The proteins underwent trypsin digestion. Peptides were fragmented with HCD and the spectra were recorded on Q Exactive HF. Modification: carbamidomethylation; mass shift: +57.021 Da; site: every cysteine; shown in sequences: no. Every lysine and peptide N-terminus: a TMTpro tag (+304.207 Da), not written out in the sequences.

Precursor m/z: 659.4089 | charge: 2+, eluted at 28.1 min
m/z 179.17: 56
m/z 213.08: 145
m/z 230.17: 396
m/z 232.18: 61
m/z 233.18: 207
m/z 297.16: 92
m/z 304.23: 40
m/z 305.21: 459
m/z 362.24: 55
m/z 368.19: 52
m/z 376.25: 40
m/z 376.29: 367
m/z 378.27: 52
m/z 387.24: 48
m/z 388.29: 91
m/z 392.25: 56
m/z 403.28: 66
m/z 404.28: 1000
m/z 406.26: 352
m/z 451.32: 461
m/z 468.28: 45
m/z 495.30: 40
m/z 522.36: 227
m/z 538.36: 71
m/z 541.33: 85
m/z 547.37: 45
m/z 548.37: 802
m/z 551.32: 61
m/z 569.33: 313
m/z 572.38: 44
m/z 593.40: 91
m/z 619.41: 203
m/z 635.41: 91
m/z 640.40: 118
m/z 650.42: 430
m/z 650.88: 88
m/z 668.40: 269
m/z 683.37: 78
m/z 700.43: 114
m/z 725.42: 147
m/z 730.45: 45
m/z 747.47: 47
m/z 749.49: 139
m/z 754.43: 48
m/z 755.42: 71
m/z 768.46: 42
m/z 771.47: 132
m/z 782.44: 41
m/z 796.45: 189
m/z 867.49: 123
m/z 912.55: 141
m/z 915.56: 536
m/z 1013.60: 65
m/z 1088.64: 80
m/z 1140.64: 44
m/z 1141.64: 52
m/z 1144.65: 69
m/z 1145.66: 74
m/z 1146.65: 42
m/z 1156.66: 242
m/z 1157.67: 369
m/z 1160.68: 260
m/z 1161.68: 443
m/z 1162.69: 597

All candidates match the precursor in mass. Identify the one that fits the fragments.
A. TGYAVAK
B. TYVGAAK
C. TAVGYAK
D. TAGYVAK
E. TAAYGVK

Best fit: B

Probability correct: 99%
Peak identities:
- cleaved tag, 305.21
- a1, 378.27
- b1, 406.26
- y1, 451.32
- y2, 522.36
- a2, 541.33
- b2-H2O, 551.32
- b2, 569.33
- y3, 593.40
- a3, 640.40
- y4, 650.42
- b3, 668.40
- b4, 725.42
- y5, 749.49
- a5, 768.46
- b5, 796.45
- b6, 867.49
- y6, 912.55